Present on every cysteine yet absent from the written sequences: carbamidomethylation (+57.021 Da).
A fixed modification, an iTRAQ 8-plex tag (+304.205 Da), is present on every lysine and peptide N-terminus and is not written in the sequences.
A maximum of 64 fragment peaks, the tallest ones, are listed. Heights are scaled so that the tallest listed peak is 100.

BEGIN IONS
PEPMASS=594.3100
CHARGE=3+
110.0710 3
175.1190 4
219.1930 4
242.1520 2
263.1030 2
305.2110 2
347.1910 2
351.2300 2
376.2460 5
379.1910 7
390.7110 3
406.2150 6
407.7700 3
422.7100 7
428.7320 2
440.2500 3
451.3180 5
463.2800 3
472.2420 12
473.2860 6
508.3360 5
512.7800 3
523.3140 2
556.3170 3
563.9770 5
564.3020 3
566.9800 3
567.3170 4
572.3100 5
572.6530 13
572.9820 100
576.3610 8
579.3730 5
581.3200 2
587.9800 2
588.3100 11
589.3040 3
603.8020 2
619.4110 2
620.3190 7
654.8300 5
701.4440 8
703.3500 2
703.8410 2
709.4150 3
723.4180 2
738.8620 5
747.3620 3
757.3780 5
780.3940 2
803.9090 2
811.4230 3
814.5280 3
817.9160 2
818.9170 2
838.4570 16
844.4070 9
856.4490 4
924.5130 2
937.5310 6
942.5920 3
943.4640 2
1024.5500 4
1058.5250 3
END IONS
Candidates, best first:
1) ASLFDVSHM[Oxidation]GQIR | 0.99
Modified residues: oxidation on M9
Formula: C70[13C]7H125N22[15N]O23S
Theoretical neutral mass: 1779.9245 Da
Error: -9.1 ppm
Source protein: GCVT N-terminal domain-containing protein (PTTT1_LOCUS30450, A0A8J9TFJ6)
Location: 87-99
Protein's organism: Phaeodactylum tricornutum
Observed mass: 1779.908 Da
Assignments:
ion	m/z
imm H	110.0710
y1	175.1190
intact tag	305.2110
y6-CH4SO^2+	347.1910
b1	376.2460
y6^2+	379.1910
y7-CH4SO^2+	390.7110
y7^2+	422.7100
b2	463.2800
y8^2+	472.2420
y4	473.2860
y5-CH4SO	556.3170
b8-H2O^2+	572.3100
p-CH4SO^3+	572.9820
b3	576.3610
b8^2+	581.3200
p-H2O^3+	588.3100
y5	620.3190
b9^2+	654.8300
y12^2+	703.3500
b11-NH3^2+	738.8620
b11^2+	747.3620
y6	757.3780
b12^2+	803.9090
b5	838.4570
y7	844.4070
b6	937.5310
y8	943.4640
b7	1024.5500
y9	1058.5250

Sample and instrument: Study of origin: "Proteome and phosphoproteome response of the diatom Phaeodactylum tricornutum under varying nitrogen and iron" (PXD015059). Species sampled: Phaeodactylum tricornutum. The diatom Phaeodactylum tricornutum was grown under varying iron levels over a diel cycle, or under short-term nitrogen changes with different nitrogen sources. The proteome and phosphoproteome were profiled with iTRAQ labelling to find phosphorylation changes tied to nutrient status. Experimental condition: material: cells. The peptides come from proteins digested with trypsin. Instrument | LTQ Orbitrap Velos.